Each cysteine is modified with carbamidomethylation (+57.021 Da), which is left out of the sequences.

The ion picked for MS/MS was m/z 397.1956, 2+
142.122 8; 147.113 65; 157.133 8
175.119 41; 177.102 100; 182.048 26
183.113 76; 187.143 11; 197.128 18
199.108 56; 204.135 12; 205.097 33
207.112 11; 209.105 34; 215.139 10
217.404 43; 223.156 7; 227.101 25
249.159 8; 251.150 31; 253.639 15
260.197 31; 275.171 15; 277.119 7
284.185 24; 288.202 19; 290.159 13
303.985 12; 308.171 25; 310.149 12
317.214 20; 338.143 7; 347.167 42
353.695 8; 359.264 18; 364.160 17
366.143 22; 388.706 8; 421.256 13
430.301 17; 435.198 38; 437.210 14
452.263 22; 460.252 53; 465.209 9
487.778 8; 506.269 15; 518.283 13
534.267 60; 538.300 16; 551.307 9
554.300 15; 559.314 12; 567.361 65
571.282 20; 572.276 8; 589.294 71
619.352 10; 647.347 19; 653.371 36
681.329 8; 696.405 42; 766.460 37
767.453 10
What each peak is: 175.119: y1, 177.102: a2, 205.097: b2, 347.167: y3, 460.252: y4, 571.282: y5-H2O, 589.294: y5
Putative IDs:
1) GFEIGDR (confidence 0.90)
Intensity explained: 23%; Source protein: Vesicle amine transport 1 like (VAT1L, F6RA71); Position in protein: 220-226; Organism: Bos taurus; Measured neutral mass: 792.377 Da; Order not fixed by the main ion series: G1-F2, G5-D6

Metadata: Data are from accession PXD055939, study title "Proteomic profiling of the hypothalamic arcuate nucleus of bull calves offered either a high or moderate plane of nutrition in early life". The sample was sourced from Bos taurus. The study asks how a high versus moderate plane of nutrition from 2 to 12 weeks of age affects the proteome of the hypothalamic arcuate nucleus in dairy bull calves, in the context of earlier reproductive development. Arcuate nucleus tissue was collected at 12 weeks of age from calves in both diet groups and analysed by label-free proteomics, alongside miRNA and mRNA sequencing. Tissue homogenised with beads, protein extracted and digested with the PreOmics iST kit; peptides in 3% acetonitrile/0.1% formic acid analysed by label-free nanoLC-MS/MS on an M-Class UPLC coupled to a Q Exactive HF-X; MaxQuant/Andromeda search. The sample: material: hypothalamic arcuate nucleus. Cleaved with trypsin. The peptide ions were fragmented by HCD.